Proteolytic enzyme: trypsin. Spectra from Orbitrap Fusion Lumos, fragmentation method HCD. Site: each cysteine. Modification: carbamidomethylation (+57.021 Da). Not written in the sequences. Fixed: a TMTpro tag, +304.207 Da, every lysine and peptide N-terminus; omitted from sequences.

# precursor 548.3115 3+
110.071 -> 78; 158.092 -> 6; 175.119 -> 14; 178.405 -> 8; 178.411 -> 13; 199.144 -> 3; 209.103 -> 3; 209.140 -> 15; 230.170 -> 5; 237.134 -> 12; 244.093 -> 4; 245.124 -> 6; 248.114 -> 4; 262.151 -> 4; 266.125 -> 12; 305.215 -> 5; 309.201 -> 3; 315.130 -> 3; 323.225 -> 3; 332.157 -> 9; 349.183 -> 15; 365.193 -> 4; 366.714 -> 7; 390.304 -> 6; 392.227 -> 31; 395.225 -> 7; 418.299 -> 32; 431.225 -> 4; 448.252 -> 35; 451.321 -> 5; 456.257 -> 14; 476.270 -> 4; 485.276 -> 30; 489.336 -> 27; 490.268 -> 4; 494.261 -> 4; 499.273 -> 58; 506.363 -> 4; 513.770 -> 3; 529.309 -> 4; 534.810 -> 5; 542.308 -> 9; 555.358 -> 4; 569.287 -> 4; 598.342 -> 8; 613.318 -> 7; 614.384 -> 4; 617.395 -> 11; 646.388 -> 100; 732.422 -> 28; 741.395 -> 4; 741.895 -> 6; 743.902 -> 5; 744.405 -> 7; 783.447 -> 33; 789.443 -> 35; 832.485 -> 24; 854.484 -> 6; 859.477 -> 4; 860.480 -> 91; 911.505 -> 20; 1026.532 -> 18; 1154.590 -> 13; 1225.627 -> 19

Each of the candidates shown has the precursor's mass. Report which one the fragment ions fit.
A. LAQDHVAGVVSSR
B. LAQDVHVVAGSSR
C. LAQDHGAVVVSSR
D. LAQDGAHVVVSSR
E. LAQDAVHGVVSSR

Pick D, LAQDGAHVVVSSR.

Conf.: very high, 99%
Peaks accounted for: imm(H) = 110.071 | y1-NH3 = 158.092 | y1 = 175.119 | internal VV = 199.144 | internal AH = 209.103 | internal HV-CO = 209.140 | internal HV = 237.134 | internal QD = 244.093 | y2-NH3 = 245.124 | y2 = 262.151 | internal GAH = 266.125 | tag ion = 305.215 | internal AQD = 315.130 | y3-NH3 = 332.157 | y3 = 349.183 | internal GAHV = 365.193 | a1 = 390.304 | y7 2+ = 392.227 | b1 = 418.299 | y4-NH3 = 431.225 | y4 = 448.252 | y9 2+ = 456.257 | b2 = 489.336 | b7-H2O 2+ = 490.268 | b7 2+ = 499.273 | y10 2+ = 513.770 | y5-H2O = 529.309 | p-H2O 3+ = 542.308 | y11-NH3 2+ = 569.287 | b9 2+ = 598.342 | y12 2+ = 613.318 | b3 = 617.395 | y6 = 646.388 | b4 = 732.422 | y7 = 783.447 | b5 = 789.443 | a6 = 832.485 | y8 = 854.484 | b6 = 860.480 | y9 = 911.505 | y10 = 1026.532 | y11 = 1154.590 | y12 = 1225.627